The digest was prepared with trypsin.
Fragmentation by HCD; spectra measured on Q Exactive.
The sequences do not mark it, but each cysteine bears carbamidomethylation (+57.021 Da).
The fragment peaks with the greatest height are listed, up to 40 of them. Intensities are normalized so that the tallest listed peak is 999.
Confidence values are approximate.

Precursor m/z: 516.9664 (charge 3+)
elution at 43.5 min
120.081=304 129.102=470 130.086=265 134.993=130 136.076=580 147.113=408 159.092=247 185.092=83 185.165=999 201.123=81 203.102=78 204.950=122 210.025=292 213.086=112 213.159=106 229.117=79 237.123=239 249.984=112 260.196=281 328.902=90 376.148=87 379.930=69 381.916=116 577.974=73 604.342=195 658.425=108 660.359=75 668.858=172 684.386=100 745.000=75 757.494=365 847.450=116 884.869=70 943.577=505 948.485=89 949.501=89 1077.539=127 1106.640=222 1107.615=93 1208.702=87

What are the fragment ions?
147.113: y1, 260.196: y2, 658.425: y5, 757.494: y6, 943.577: y7, 1106.640: y8, 604.342: y9^2+, 668.858: y10^2+, 213.159: b2, 129.102: y1-H2O, 130.086: y1-NH3, 660.359: y10-NH3^2+, 185.165: a2, 201.123: int(VE-CO), 229.117: int(VE), 136.076: immonium Y, 159.092: immonium W

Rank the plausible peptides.
LVETYWVRLELK, probability 99%

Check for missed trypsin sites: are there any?
1, on the C-terminal side of R8.